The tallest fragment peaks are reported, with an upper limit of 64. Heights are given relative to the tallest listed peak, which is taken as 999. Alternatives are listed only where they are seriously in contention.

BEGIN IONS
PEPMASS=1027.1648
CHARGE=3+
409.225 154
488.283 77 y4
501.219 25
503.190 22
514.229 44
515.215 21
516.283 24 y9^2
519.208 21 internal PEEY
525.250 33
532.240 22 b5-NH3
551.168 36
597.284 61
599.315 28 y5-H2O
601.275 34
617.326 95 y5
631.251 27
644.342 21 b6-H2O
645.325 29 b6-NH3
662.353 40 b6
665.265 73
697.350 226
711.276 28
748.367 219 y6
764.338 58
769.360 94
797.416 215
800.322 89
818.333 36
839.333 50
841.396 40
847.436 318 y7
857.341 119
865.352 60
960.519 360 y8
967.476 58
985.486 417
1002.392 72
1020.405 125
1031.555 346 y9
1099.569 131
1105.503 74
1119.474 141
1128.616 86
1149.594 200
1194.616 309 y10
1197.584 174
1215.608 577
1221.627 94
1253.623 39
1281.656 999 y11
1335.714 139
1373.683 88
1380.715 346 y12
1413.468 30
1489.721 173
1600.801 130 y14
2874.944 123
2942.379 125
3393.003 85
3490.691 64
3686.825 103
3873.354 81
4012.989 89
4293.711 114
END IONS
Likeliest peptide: FISSNIPEEYGGGGAGYVSYAIVMEEIAR (0.90)
Mods: none
Formula: C138H207N33O45S
Calculated mass: 3078.4645 Da
Error: +2.6 ppm
Share of listed intensity explained: 41%
Protein: Acyl-CoA dehydrogenase, short-chain specific (acdB, Q188I5)
Protein's organism: Clostridioides difficile
Neutral mass: 3078.473 Da
Order not fixed by the main ion series: F1-I6, P7-A15, G16-Y17, E26-R29

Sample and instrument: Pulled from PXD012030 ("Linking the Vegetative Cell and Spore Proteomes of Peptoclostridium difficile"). The sample originates from Clostridioides difficile 630. Experimental condition: strain: 630; method: 15N metabolic labelling; ZIC-HILIC fractionation; nanoLC FT-ICR MS/MS. Digestion enzyme: trypsin.